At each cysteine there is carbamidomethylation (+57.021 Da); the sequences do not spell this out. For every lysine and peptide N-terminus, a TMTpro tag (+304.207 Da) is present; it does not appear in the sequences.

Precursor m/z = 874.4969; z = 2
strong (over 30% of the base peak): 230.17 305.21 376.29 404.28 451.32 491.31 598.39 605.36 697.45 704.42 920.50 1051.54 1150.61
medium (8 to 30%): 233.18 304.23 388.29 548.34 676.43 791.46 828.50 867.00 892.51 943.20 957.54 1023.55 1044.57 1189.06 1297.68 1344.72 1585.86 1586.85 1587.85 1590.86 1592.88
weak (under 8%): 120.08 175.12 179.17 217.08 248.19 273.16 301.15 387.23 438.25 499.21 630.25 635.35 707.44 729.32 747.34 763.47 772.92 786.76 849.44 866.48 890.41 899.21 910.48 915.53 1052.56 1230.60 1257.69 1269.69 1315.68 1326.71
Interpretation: VSGGVSEMVFK - confident, 99%
Modified residues: only the fixed ones
Chemical formula: C66[13C]14H132N14[15N]4O22S
Calculated mass: 1746.9835 Da
Matched intensity: 71%
Backbone bonds with an ion: 10 of 10
Species: Homo sapiens
Observed mass: 1746.979 Da
Order not shown by the fragments: none
Fragment ions:
b1+ 404.28
y1+ 451.32
y2+ 598.39
b7+ 920.50
a1+ 376.29
whole tag 305.21
b8+ 1051.54
b4+ 605.36
y3+ 697.45
b5+ 704.42
b9+ 1150.61
b2+ 491.31
y10+ 1344.72
y6+ 1044.57
a5+ 676.43
y4+ 828.50
y5+ 957.54
a7+ 892.51
b6+ 791.46
b3+ 548.34
b10+ 1297.68
internal SGGV 301.15
y10-H2O+ 1326.71
a10+ 1269.69
a6+ 763.47
internal SE 217.08
imm(F) 120.08
y9+ 1257.69

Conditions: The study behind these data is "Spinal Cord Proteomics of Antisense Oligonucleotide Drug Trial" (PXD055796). The sample was prepared from Homo sapiens. Recorded for this sample: run type: fraction series; material: spinal cord tissue; extract: high-pH reversed-phase peptide fraction; fraction: 05. Enzyme: trypsin. Fragmentation: HCD; instrument: Orbitrap Astral.